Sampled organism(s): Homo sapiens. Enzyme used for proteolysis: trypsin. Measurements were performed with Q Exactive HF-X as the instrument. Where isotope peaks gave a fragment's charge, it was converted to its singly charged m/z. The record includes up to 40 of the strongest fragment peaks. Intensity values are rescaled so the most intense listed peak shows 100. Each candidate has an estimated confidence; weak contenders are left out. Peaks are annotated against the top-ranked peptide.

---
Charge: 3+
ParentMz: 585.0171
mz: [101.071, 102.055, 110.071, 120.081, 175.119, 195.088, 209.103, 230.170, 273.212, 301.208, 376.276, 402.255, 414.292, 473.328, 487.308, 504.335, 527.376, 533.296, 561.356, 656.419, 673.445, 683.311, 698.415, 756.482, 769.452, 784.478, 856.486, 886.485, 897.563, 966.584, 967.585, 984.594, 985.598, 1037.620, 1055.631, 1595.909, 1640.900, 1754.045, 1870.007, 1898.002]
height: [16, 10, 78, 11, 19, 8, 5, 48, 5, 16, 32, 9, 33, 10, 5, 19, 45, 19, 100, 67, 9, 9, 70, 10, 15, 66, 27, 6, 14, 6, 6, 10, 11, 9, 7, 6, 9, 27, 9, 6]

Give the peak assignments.
y1 376.276
y2 504.335
y3 561.356
y4 698.415
y5 769.452
y6 856.486
b1 301.208
b2 414.292
b3 527.376
b4 656.419
b5 784.478
b6 897.563
b7 984.594
b8 1055.631
y2-NH3 487.308
b7-H2O 966.584
b8-H2O 1037.620
a1 273.212
a5 756.482
internal-HG 195.088
internal-AH 209.103
immonium Q 101.071
immonium E 102.055
immonium H 110.071
tag ion 230.170
b7-H2O M+1 967.585
b7 M+1 985.598

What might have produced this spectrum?
[+229.1629]-AILEQISAHGQK[+229.1629]
Match probability: 0.99

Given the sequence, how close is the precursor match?
Compared with the calculated m/z (585.0173), the error amounts to -0.3 ppm.